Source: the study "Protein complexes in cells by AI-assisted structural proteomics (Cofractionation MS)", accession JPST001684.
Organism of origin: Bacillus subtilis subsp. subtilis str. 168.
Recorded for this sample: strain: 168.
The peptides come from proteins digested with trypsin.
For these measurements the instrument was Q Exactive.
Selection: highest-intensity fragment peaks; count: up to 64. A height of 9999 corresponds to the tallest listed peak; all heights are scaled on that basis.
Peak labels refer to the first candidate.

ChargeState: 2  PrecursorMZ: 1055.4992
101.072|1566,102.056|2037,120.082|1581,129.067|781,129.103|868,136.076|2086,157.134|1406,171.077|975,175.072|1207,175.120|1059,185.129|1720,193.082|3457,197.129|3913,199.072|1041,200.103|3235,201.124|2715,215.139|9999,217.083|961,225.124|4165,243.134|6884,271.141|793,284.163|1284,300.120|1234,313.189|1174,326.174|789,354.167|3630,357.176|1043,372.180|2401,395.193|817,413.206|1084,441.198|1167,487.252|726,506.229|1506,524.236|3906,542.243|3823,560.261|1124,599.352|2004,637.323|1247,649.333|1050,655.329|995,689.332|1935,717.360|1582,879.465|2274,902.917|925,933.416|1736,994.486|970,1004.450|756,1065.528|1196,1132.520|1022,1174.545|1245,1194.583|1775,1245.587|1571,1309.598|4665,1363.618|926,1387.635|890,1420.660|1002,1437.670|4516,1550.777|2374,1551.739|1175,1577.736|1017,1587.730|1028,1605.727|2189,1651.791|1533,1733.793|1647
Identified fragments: y2 193.082 | y8 879.465 | y9 994.486 | y10 1065.528 | y11 1194.583 | y12 1309.598 | y13 1437.670 | y15 1651.791 | b2 243.134 | b3 372.180 | b5 560.261 | b12 1387.635 | b14 1605.727 | b15 1733.793 | b16^2+ 902.917 | y2-H2O 175.072 | y5-H2O 487.252 | y13-NH3 1420.660 | b2-H2O 225.124 | b3-H2O 354.167 | b4-H2O 441.198 | b5-H2O 542.243 | b6-H2O 655.329 | b14-H2O 1587.730 | a1 102.056 | a2 215.139 | a14 1577.736 | AL-CO internal 157.134 | AL internal 185.129 | ES-H2O internal 199.072 | AQ internal 200.103 | LS internal 201.124 | ES internal 217.083 | AQA internal 271.141 | QAL internal 313.189 | LQD internal 357.176 | imm Q 101.072 | imm F 120.082
Likeliest peptide: EIESTLQDEADRFAQALSS, near certain
Error: -1.1 ppm
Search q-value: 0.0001
Taxon: Bacillus subtilis
Measured neutral mass: 2108.984 Da